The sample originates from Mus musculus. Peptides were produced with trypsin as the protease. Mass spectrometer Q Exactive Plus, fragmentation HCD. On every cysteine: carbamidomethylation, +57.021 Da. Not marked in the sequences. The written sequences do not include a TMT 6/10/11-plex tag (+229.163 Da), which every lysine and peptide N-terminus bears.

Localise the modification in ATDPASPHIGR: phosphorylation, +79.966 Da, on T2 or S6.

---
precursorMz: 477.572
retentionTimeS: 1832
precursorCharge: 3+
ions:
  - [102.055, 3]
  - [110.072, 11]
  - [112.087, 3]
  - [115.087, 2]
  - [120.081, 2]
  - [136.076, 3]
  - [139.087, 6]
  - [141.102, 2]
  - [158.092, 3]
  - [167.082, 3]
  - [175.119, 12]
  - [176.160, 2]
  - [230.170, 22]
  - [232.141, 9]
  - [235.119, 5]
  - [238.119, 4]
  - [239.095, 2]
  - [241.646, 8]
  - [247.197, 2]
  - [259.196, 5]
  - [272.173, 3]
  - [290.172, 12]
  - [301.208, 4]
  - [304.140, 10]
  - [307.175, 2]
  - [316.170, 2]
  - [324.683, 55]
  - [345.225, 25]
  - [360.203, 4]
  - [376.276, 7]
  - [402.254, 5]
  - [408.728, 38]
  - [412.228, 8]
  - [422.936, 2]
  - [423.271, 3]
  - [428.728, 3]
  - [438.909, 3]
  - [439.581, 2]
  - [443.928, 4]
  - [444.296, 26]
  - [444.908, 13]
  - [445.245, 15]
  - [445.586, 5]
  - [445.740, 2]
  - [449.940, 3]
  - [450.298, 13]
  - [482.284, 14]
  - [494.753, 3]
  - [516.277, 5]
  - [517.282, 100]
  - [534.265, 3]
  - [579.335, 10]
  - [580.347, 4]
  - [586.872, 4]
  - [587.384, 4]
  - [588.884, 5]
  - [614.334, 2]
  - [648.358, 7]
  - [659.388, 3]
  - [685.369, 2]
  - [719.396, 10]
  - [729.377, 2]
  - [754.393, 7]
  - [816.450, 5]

The fragment evidence, b2 at 402.254, b3 at 517.282 and b4 at 614.334, agrees with S6 but not with T2. The modified site is S6, giving ATDPAS[Phospho]PHIGR.

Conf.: secure
Annotated peaks: 110.072 (imm(H)); 112.087 (imm(R-NH3)); 158.092 (y1-NH3); 175.119 (y1); 230.170 (cleaved tag); 232.141 (y2); 235.119 (internal PH); 241.646 (y4(2+)); 290.172 (y5(2+)); 301.208 (b1); 324.683 (y6-H3PO4(2+)); 345.225 (y3); 360.203 (y7-H3PO4(2+)); 402.254 (b2); 408.728 (y8-H3PO4(2+)); 444.908 (precursor-H3PO4(3+)); 445.245 (precursor-H3PO4(3+) M+1); 482.284 (y4); 494.753 (b8-H3PO4(2+)); 517.282 (b3); 579.335 (y5); 614.334 (b4); 648.358 (y6-H3PO4); 685.369 (b5); 719.396 (y7-H3PO4); 754.393 (b6-H3PO4); 816.450 (y8-H3PO4)